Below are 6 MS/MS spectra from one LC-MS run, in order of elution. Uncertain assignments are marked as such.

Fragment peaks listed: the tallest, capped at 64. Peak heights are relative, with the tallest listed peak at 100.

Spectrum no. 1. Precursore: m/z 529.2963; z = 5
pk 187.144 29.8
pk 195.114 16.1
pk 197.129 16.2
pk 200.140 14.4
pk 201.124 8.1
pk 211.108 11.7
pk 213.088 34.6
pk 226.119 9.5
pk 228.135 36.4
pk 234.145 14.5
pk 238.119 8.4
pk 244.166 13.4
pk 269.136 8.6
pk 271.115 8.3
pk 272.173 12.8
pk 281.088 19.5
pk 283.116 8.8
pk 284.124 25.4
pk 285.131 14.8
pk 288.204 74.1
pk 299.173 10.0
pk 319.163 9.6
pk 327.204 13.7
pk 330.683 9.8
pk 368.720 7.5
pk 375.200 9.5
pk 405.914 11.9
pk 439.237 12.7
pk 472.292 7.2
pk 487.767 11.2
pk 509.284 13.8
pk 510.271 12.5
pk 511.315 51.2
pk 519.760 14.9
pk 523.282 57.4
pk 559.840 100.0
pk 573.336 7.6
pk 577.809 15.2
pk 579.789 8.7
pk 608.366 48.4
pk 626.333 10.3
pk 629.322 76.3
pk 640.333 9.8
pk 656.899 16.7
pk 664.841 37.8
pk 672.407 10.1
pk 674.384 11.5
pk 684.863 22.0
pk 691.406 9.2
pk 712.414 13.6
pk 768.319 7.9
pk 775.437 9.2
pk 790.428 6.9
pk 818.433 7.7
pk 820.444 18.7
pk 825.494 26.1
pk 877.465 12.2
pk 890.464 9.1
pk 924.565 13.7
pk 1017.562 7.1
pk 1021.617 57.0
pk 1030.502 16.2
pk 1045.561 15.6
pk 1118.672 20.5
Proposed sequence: VQAVRHEGPAPDAPPPPVISRPQPK isolated at M+2
Assignment confidence: secure, 99%
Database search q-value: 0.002 | Organism: Nitrospira moscoviensis | Neutral mass: 2641.445 Da (M+2 peak)
Matched peaks:
pk 187.144 29.8 (?)
pk 195.114 16.1 (int. PP)
pk 197.129 16.2 (int. PV)
pk 200.140 14.4 (a2)
pk 201.124 8.1 (int. IS)
pk 211.108 11.7 (b2-NH3)
pk 213.088 34.6 (int. PD)
pk 226.119 9.5 (int. PQ)
pk 228.135 36.4 (b2)
pk 234.145 14.5 (?)
pk 238.119 8.4 (?)
pk 244.166 13.4 (y2)
pk 269.136 8.6 (?)
pk 271.115 8.3 (?)
pk 272.173 12.8 (?)
pk 281.088 19.5 (?)
pk 283.116 8.8 (?)
pk 284.124 25.4 (int. EGP)
pk 285.131 14.8 (?)
pk 288.204 74.1 (?)
pk 299.173 10.0 (b3)
pk 319.163 9.6 (?)
pk 327.204 13.7 (?)
pk 330.683 9.8 (?)
pk 368.720 7.5 (?)
pk 375.200 9.5 (?)
pk 405.914 11.9 (y11+++)
pk 439.237 12.7 (b8++)
pk 472.292 7.2 (?)
pk 487.767 11.2 (b9++)
pk 509.284 13.8 (?)
pk 510.271 12.5 (?)
pk 511.315 51.2 (y9++)
pk 519.760 14.9 (?)
pk 523.282 57.4 (b10++)
pk 559.840 100.0 (y10++)
pk 573.336 7.6 (?)
pk 577.809 15.2 (?)
pk 579.789 8.7 (?)
pk 608.366 48.4 (y11++)
pk 626.333 10.3 (?)
pk 629.322 76.3 (b12++)
pk 640.333 9.8 (?)
pk 656.899 16.7 (y12++)
pk 664.841 37.8 (b13++)
pk 672.407 10.1 (?)
pk 674.384 11.5 (?)
pk 684.863 22.0 (?)
pk 691.406 9.2 (b6)
pk 712.414 13.6 (y6)
pk 768.319 7.9 (?)
pk 775.437 9.2 (?)
pk 790.428 6.9 (?)
pk 818.433 7.7 (?)
pk 820.444 18.7 (b7)
pk 825.494 26.1 (y7)
pk 877.465 12.2 (b8)
pk 890.464 9.1 (?)
pk 924.565 13.7 (y8)
pk 1017.562 7.1 (a10)
pk 1021.617 57.0 (y9)
pk 1030.502 16.2 (?)
pk 1045.561 15.6 (b10)
pk 1118.672 20.5 (y10)

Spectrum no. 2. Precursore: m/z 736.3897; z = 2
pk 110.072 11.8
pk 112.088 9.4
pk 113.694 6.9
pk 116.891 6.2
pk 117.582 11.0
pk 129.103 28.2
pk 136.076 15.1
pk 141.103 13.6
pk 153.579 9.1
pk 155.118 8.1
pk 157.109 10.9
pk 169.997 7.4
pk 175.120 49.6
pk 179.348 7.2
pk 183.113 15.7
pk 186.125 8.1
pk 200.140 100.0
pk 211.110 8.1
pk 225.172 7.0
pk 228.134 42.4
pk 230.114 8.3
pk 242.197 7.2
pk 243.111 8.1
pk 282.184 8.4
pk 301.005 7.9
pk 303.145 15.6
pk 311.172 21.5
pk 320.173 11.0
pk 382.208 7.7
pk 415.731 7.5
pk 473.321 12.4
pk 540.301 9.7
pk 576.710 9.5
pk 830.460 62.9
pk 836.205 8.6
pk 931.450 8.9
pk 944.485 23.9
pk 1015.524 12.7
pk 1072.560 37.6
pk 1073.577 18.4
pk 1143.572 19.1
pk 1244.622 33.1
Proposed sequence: NITAGANPMEIK[Carbamidomethyl]R
Assignment confidence: favoured, 70%
Next best: something else - outside chance, 30%
Neutral mass: 1470.765 Da
Matched peaks:
pk 110.072 11.8 (?)
pk 112.088 9.4 (R-NH3 immonium)
pk 113.694 6.9 (?)
pk 116.891 6.2 (?)
pk 117.582 11.0 (?)
pk 129.103 28.2 (?)
pk 136.076 15.1 (?)
pk 141.103 13.6 (?)
pk 153.579 9.1 (?)
pk 155.118 8.1 (?)
pk 157.109 10.9 (y1-H2O)
pk 169.997 7.4 (?)
pk 175.120 49.6 (y1)
pk 179.348 7.2 (?)
pk 183.113 15.7 (?)
pk 186.125 8.1 (?)
pk 200.140 100.0 (a2)
pk 211.110 8.1 (b2-NH3)
pk 225.172 7.0 (?)
pk 228.134 42.4 (b2)
pk 230.114 8.3 (int. TAG)
pk 242.197 7.2 (?)
pk 243.111 8.1 (?)
pk 282.184 8.4 (?)
pk 301.005 7.9 (?)
pk 303.145 15.6 (?)
pk 311.172 21.5 (b3-H2O)
pk 320.173 11.0 (?)
pk 382.208 7.7 (b4-H2O)
pk 415.731 7.5 (y6++)
pk 473.321 12.4 (y3)
pk 540.301 9.7 (?)
pk 576.710 9.5 (?)
pk 830.460 62.9 (y6)
pk 836.205 8.6 (?)
pk 931.450 8.9 (?)
pk 944.485 23.9 (y7)
pk 1015.524 12.7 (y8)
pk 1072.560 37.6 (y9)
pk 1073.577 18.4 (?)
pk 1143.572 19.1 (y10)
pk 1244.622 33.1 (y11)

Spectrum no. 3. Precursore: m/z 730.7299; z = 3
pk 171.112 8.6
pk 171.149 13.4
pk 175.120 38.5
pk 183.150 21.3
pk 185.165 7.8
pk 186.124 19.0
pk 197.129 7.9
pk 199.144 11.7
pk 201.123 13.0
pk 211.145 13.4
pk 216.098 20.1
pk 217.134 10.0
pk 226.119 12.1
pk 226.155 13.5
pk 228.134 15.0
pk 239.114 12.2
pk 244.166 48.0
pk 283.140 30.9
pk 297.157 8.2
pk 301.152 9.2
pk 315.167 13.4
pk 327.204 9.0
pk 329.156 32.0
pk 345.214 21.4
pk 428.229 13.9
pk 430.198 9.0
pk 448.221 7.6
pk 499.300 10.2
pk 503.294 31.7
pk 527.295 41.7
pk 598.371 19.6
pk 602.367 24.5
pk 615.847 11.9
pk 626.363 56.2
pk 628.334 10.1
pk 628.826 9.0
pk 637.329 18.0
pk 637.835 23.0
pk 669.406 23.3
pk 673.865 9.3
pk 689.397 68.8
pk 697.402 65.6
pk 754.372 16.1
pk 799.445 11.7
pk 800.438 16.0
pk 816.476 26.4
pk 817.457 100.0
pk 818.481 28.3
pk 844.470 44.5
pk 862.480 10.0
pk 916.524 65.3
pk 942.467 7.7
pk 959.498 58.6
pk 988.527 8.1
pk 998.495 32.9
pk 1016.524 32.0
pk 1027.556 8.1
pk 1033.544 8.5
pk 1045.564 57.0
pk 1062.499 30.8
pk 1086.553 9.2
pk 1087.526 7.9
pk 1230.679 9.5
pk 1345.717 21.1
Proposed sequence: RGDVVVAFN[Deamidated]GKEVQSVSQLR isolated at M+1
Assignment confidence: probable, 90%
Organism: Nitrospira moscoviensis | Neutral mass: 2189.168 Da (M+1 peak)
Matched peaks:
pk 171.112 8.6 (int. VA)
pk 171.149 13.4 (int. VV-CO)
pk 175.120 38.5 (y1)
pk 183.150 21.3 (?)
pk 185.165 7.8 (?)
pk 186.124 19.0 (int. GK)
pk 197.129 7.9 (?)
pk 199.144 11.7 (int. VV)
pk 201.123 13.0 (?)
pk 211.145 13.4 (?)
pk 216.098 20.1 (int. QS)
pk 217.134 10.0 (?)
pk 226.119 12.1 (?)
pk 226.155 13.5 (?)
pk 228.134 15.0 (int. VQ)
pk 239.114 12.2 (?)
pk 244.166 48.0 (?)
pk 283.140 30.9 (?)
pk 297.157 8.2 (int. GKE-H2O)
pk 301.152 9.2 (int. N[Deamidated]GK)
pk 315.167 13.4 (int. GKE)
pk 327.204 9.0 (?)
pk 329.156 32.0 (b3)
pk 345.214 21.4 (?)
pk 428.229 13.9 (b4)
pk 430.198 9.0 (int. N[Deamidated]GKE)
pk 448.221 7.6 (int. FN[Deamidated]GK)
pk 499.300 10.2 (a5)
pk 503.294 31.7 (y4)
pk 527.295 41.7 (b5)
pk 598.371 19.6 (a6)
pk 602.367 24.5 (y5)
pk 615.847 11.9 (y11++)
pk 626.363 56.2 (b6)
pk 628.334 10.1 (b12-H2O++)
pk 628.826 9.0 (b12-NH3++)
pk 637.329 18.0 (b12++)
pk 637.835 23.0 (b12++ isotope)
pk 669.406 23.3 (a7)
pk 673.865 9.3 (?)
pk 689.397 68.8 (y6)
pk 697.402 65.6 (b7)
pk 754.372 16.1 (?)
pk 799.445 11.7 (y7-H2O)
pk 800.438 16.0 (y7-NH3)
pk 816.476 26.4 (a8)
pk 817.457 100.0 (y7)
pk 818.481 28.3 (?)
pk 844.470 44.5 (b8)
pk 862.480 10.0 (?)
pk 916.524 65.3 (y8)
pk 942.467 7.7 (b9-NH3)
pk 959.498 58.6 (b9)
pk 988.527 8.1 (y18++)
pk 998.495 32.9 (b10-H2O)
pk 1016.524 32.0 (b10)
pk 1027.556 8.1 (y9-H2O)
pk 1033.544 8.5 (?)
pk 1045.564 57.0 (y9)
pk 1062.499 30.8 (?)
pk 1086.553 9.2 (?)
pk 1087.526 7.9 (?)
pk 1230.679 9.5 (y11)
pk 1345.717 21.1 (y12)

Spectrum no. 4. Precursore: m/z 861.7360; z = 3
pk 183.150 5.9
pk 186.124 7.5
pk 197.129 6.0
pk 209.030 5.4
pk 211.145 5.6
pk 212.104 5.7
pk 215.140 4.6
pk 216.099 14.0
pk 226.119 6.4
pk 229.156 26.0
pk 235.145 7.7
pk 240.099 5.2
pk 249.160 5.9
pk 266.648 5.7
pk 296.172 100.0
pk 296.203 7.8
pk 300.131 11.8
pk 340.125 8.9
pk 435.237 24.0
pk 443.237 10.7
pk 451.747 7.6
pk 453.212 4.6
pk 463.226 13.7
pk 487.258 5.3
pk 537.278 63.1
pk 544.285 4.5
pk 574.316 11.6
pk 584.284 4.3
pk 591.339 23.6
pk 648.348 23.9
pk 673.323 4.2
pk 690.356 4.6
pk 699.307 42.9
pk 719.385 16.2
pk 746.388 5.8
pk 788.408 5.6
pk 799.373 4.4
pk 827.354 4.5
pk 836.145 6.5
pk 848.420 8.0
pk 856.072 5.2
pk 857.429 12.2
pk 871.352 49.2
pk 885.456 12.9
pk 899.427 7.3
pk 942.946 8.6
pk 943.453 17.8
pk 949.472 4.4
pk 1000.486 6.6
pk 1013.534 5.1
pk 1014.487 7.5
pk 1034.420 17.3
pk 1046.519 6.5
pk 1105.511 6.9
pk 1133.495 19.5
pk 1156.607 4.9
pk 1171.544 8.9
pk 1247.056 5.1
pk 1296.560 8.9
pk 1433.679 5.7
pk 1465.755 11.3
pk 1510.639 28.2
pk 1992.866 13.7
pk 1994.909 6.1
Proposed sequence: [Formyl]-DRGINDGDYVYVDGNPVDRPYR
Assignment confidence: probable, 85%
Next best: something else - outside chance, 15%
Precursor mass error: +2.9 ppm | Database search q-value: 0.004 | Neutral mass: 2582.186 Da
Matched peaks:
pk 183.150 5.9 (?)
pk 186.124 7.5 (?)
pk 197.129 6.0 (int. PV)
pk 209.030 5.4 (?)
pk 211.145 5.6 (?)
pk 212.104 5.7 (int. NP)
pk 215.140 4.6 (?)
pk 216.099 14.0 (?)
pk 226.119 6.4 (?)
pk 229.156 26.0 (?)
pk 235.145 7.7 (?)
pk 240.099 5.2 (?)
pk 249.160 5.9 (?)
pk 266.648 5.7 (?)
pk 296.172 100.0 (y4++)
pk 296.203 7.8 (?)
pk 300.131 11.8 (b2)
pk 340.125 8.9 (b3-NH3)
pk 435.237 24.0 (y3)
pk 443.237 10.7 (y7-NH3++)
pk 451.747 7.6 (y7++)
pk 453.212 4.6 (b4-NH3)
pk 463.226 13.7 (?)
pk 487.258 5.3 (?)
pk 537.278 63.1 (y9++)
pk 544.285 4.5 (?)
pk 574.316 11.6 (y4-NH3)
pk 584.284 4.3 (b5)
pk 591.339 23.6 (y4)
pk 648.348 23.9 (?)
pk 673.323 4.2 (?)
pk 690.356 4.6 (?)
pk 699.307 42.9 (b6)
pk 719.385 16.2 (?)
pk 746.388 5.8 (?)
pk 788.408 5.6 (y6-NH3)
pk 799.373 4.4 (?)
pk 827.354 4.5 (?)
pk 836.145 6.5 (?)
pk 848.420 8.0 (y14-NH3++)
pk 856.072 5.2 (precursor-NH3+++)
pk 857.429 12.2 (?)
pk 871.352 49.2 (b8)
pk 885.456 12.9 (y7-NH3)
pk 899.427 7.3 (?)
pk 942.946 8.6 (y16++)
pk 943.453 17.8 (y16++ isotope)
pk 949.472 4.4 (?)
pk 1000.486 6.6 (?)
pk 1013.534 5.1 (?)
pk 1014.487 7.5 (?)
pk 1034.420 17.3 (b9)
pk 1046.519 6.5 (?)
pk 1105.511 6.9 (y19-NH3++)
pk 1133.495 19.5 (b10)
pk 1156.607 4.9 (?)
pk 1171.544 8.9 (y10-NH3)
pk 1247.056 5.1 (?)
pk 1296.560 8.9 (b11)
pk 1433.679 5.7 (y12-NH3)
pk 1465.755 11.3 (?)
pk 1510.639 28.2 (b13)
pk 1992.866 13.7 (b18)
pk 1994.909 6.1 (?)

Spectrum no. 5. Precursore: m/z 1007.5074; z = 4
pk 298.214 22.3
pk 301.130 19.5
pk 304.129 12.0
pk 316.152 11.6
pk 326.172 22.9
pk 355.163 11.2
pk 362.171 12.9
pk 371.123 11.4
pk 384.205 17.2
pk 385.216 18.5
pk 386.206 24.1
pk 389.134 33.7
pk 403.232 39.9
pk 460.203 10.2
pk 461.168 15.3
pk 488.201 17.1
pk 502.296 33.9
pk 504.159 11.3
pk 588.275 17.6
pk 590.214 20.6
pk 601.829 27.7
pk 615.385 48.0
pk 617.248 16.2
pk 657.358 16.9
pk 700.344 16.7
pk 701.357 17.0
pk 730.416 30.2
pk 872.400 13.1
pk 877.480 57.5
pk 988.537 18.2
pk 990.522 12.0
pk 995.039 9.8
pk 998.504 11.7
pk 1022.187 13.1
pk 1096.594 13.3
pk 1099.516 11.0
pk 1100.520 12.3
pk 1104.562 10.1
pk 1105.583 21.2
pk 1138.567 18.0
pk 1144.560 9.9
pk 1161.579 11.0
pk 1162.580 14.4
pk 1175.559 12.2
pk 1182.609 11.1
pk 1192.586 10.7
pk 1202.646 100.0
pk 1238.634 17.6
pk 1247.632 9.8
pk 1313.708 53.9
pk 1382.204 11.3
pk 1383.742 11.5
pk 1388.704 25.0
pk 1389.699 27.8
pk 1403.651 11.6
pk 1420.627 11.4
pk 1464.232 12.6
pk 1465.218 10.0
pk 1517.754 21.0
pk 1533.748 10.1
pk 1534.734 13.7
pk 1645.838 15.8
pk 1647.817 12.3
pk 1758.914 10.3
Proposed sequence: LDSGEDVFVHYSALQGDGFKTLKEGEPVEFDIVQGAK isolated at M+2
Assignment confidence: secure, 98%
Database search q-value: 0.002 | Organism: Nitrospira moscoviensis | Neutral mass: 4026.000 Da (M+2 peak)
Matched peaks:
pk 298.214 22.3 (?)
pk 301.130 19.5 (int. HY)
pk 304.129 12.0 (?)
pk 316.152 11.6 (b3)
pk 326.172 22.9 (int. EPV)
pk 355.163 11.2 (b4-H2O)
pk 362.171 12.9 (int. DVF)
pk 371.123 11.4 (?)
pk 384.205 17.2 (int. FVH)
pk 385.216 18.5 (?)
pk 386.206 24.1 (y4-NH3)
pk 389.134 33.7 (int. DSGE)
pk 403.232 39.9 (y4)
pk 460.203 10.2 (?)
pk 461.168 15.3 (?)
pk 488.201 17.1 (?)
pk 502.296 33.9 (y5)
pk 504.159 11.3 (?)
pk 588.275 17.6 (?)
pk 590.214 20.6 (?)
pk 601.829 27.7 (y11++)
pk 615.385 48.0 (y6)
pk 617.248 16.2 (b6)
pk 657.358 16.9 (?)
pk 700.344 16.7 (?)
pk 701.357 17.0 (int. PVEFDI)
pk 730.416 30.2 (y7)
pk 872.400 13.1 (?)
pk 877.480 57.5 (y8)
pk 988.537 18.2 (?)
pk 990.522 12.0 (?)
pk 995.039 9.8 (?)
pk 998.504 11.7 (?)
pk 1022.187 13.1 (?)
pk 1096.594 13.3 (y20++)
pk 1099.516 11.0 (b10)
pk 1100.520 12.3 (b10 isotope)
pk 1104.562 10.1 (?)
pk 1105.583 21.2 (y10)
pk 1138.567 18.0 (?)
pk 1144.560 9.9 (?)
pk 1161.579 11.0 (?)
pk 1162.580 14.4 (?)
pk 1175.559 12.2 (?)
pk 1182.609 11.1 (y22++)
pk 1192.586 10.7 (?)
pk 1202.646 100.0 (y11)
pk 1238.634 17.6 (?)
pk 1247.632 9.8 (?)
pk 1313.708 53.9 (?)
pk 1382.204 11.3 (y26++)
pk 1383.742 11.5 (?)
pk 1388.704 25.0 (y13)
pk 1389.699 27.8 (y13 isotope)
pk 1403.651 11.6 (b26-NH3++)
pk 1420.627 11.4 (b13)
pk 1464.232 12.6 (?)
pk 1465.218 10.0 (?)
pk 1517.754 21.0 (y14)
pk 1533.748 10.1 (b14)
pk 1534.734 13.7 (?)
pk 1645.838 15.8 (y15)
pk 1647.817 12.3 (?)
pk 1758.914 10.3 (y16)

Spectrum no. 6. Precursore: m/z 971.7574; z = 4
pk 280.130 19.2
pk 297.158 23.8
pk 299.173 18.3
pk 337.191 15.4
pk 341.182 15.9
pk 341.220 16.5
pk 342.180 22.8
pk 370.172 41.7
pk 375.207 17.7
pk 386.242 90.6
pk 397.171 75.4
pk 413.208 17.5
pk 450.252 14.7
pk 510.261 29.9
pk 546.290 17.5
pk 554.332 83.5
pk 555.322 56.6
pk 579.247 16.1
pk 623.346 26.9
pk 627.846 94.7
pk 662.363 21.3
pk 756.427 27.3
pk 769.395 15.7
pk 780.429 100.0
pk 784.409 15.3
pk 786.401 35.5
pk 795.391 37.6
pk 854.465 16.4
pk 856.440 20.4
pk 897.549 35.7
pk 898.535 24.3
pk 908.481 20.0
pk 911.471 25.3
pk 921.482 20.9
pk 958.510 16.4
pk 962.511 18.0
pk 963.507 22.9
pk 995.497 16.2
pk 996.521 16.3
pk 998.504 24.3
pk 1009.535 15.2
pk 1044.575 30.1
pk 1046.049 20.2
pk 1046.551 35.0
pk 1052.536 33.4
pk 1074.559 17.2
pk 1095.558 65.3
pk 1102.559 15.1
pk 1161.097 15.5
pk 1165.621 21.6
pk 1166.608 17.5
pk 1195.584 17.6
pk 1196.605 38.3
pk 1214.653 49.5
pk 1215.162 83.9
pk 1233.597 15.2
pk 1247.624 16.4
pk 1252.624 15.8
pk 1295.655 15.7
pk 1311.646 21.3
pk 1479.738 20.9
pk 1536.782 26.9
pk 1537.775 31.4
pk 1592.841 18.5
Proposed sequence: QAPPSDLLGDLSGLQADLPKDLTPKDTPSMPEPAPAAK isolated at M+2
Assignment confidence: probable, 85%
Next best: something else - outside chance, 15%
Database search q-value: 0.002 | Organism: Nitrospira moscoviensis | Neutral mass: 3883.000 Da (M+2 peak)
Matched peaks:
pk 280.130 19.2 (b3-NH3)
pk 297.158 23.8 (b3)
pk 299.173 18.3 (int. GLQ)
pk 337.191 15.4 (int. PAPA)
pk 341.182 15.9 (int. PKD)
pk 341.220 16.5 (?)
pk 342.180 22.8 (?)
pk 370.172 41.7 (?)
pk 375.207 17.7 (?)
pk 386.242 90.6 (y4)
pk 397.171 75.4 (int. PPSD)
pk 413.208 17.5 (int. PSDL)
pk 450.252 14.7 (?)
pk 510.261 29.9 (int. PPSDL)
pk 546.290 17.5 (?)
pk 554.332 83.5 (y6)
pk 555.322 56.6 (?)
pk 579.247 16.1 (b6-NH3)
pk 623.346 26.9 (int. PPSDLL)
pk 627.846 94.7 (?)
pk 662.363 21.3 (?)
pk 756.427 27.3 (?)
pk 769.395 15.7 (?)
pk 780.429 100.0 (y8)
pk 784.409 15.3 (?)
pk 786.401 35.5 (?)
pk 795.391 37.6 (?)
pk 854.465 16.4 (?)
pk 856.440 20.4 (?)
pk 897.549 35.7 (?)
pk 898.535 24.3 (?)
pk 908.481 20.0 (?)
pk 911.471 25.3 (y9)
pk 921.482 20.9 (y36++++)
pk 958.510 16.4 (?)
pk 962.511 18.0 (?)
pk 963.507 22.9 (y28+++)
pk 995.497 16.2 (?)
pk 996.521 16.3 (?)
pk 998.504 24.3 (y10)
pk 1009.535 15.2 (?)
pk 1044.575 30.1 (?)
pk 1046.049 20.2 (y20++)
pk 1046.551 35.0 (y20++ isotope)
pk 1052.536 33.4 (?)
pk 1074.559 17.2 (?)
pk 1095.558 65.3 (y11)
pk 1102.559 15.1 (?)
pk 1161.097 15.5 (?)
pk 1165.621 21.6 (?)
pk 1166.608 17.5 (?)
pk 1195.584 17.6 (?)
pk 1196.605 38.3 (y12)
pk 1214.653 49.5 (?)
pk 1215.162 83.9 (?)
pk 1233.597 15.2 (?)
pk 1247.624 16.4 (?)
pk 1252.624 15.8 (?)
pk 1295.655 15.7 (?)
pk 1311.646 21.3 (?)
pk 1479.738 20.9 (?)
pk 1536.782 26.9 (y15)
pk 1537.775 31.4 (y15 isotope)
pk 1592.841 18.5 (?)

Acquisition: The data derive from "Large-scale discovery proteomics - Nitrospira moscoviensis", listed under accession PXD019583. The sample was taken from Nitrospira moscoviensis. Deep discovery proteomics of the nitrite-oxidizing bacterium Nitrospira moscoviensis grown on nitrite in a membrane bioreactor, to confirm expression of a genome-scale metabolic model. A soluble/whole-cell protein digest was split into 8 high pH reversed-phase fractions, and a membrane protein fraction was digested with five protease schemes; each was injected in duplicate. Recorded for this sample: strain: M-1; genome: NZ_CP011801.1; material: cells; medium: NOB mineral salts medium with nitrite; setting: membrane bioreactor, steady state; extract: membrane protein fraction (DDM solubilised). Digestion was done with trypsin. Instrument: Q Exactive.